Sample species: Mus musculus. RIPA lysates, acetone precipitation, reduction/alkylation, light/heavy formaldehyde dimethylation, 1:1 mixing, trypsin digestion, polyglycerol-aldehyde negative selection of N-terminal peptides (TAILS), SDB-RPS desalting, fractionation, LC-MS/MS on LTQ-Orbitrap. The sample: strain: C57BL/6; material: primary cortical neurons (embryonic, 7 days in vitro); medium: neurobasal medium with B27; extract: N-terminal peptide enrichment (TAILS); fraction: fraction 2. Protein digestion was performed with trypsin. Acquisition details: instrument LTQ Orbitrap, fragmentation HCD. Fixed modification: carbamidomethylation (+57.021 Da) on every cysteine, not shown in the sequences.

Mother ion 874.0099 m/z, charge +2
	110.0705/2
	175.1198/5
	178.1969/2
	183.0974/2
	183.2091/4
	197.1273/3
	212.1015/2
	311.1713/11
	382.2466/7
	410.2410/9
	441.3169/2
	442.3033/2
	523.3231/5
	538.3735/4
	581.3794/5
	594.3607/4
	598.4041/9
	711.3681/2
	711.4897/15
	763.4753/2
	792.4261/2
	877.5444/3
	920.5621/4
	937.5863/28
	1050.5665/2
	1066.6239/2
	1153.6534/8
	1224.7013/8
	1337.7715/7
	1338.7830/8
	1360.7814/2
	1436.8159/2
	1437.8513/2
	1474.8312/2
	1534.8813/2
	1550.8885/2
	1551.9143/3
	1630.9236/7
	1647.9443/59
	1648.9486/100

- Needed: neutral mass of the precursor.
  The m/z less the proton mass (1.00728), all multiplied by 2, is 1746.005 Da.

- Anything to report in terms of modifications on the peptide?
  Yes, dimethylation on the N-terminus and dimethylation on K13.

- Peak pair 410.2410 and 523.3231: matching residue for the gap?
  The gap is 113.0821, which matches leucine or isoleucine (L/I), residue mass 113.0841.

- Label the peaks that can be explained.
  y(1) +R (175.12); y(5) (598.40); y(6) +I (711.49); y(8) +PE (937.59); y(9) +E (1066.62); y(10) +S (1153.65); y(11) +A (1224.70); y(12) +L (1337.77); y(14) +NV (1550.89); y(15) +P (1647.94); b(2) +(me2)-AP (197.13); b(3) +N (311.17); b(4) +V (410.24); b(5) +L (523.32); b(6) +A (594.36); y(5)-NH3 (581.38); y(8)-NH3 (920.56); y(15)-NH3 (1630.92); b(8)-H2O (792.43); a(4) (382.25); internal PN (212.10); y(12) 13C (1338.78); y(15) 13C (1648.95)

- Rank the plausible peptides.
  1. (me2)-APNVLASEPEIPK(me2)GIR, 0.90

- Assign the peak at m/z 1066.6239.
  The signal at m/z 1066.6239 is annotated y(9): the last 9 residues (EPEIPKGIR), charge 1+.

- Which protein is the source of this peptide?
  Adenylate kinase 2, mitochondrial (Ak2, Q9WTP6), residues 2 to 17.

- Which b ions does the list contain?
  b2, b3, b4, b5 and b6.